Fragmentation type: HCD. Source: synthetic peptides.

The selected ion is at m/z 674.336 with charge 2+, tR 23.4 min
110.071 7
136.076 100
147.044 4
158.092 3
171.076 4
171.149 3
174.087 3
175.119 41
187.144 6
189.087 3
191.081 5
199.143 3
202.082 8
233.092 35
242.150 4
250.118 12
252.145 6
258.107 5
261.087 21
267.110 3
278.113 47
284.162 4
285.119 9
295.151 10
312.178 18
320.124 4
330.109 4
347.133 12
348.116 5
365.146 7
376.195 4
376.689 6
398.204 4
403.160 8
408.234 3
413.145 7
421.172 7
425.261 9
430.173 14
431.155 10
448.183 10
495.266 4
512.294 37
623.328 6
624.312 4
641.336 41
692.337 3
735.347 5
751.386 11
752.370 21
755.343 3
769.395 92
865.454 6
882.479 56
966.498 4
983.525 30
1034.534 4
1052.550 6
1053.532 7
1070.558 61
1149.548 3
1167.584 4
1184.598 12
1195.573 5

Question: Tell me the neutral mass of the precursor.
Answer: (m/z − 1.00728) × 2 = 1346.657 Da.

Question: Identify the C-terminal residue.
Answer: R = arginine.

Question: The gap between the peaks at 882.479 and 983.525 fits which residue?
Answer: Gap: 101.046 | Match: threonine (T) | Residue mass: 101.048

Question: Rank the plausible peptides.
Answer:
  YNSTIQESLHR (99%)

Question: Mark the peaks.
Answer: 175.12 y1 | 312.18 y2 | 425.26 y3 | 512.29 y4 | 641.34 y5 | 769.40 y6 | 882.48 y7 | 983.53 y8 | 1070.56 y9 | 1184.60 y10 | 278.11 b2 | 365.15 b3 | 158.09 y1-NH3 | 295.15 y2-NH3 | 408.23 y3-NH3 | 495.27 y4-NH3 | 623.33 y5-H2O | 624.31 y5-NH3 | 751.39 y6-H2O | 752.37 y6-NH3 | 376.20 y6-H2O++ | 376.69 y6-NH3++ | 865.45 y7-NH3 | 966.50 y8-NH3 | 1052.55 y9-H2O | 1053.53 y9-NH3 | 1167.58 y10-NH3 | 261.09 b2-NH3 | 347.13 b3-H2O | 348.12 b3-NH3 | 448.18 b4-H2O | 250.12 a2 | 171.08 internal ST-H2O | 174.09 internal NS-CO | 189.09 internal ST | 202.08 internal NS | 242.15 internal IQ | 258.11 internal QE | 110.07 Imm-H | 136.08 Imm-Y

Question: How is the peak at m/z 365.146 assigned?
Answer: m/z: 365.146 | Ion: b3 | Description: the first 3 residues (YNS), charge 1+

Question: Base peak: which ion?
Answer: The signal at m/z 136.076 corresponds to Imm-Y, namely the immonium ion of tyrosine.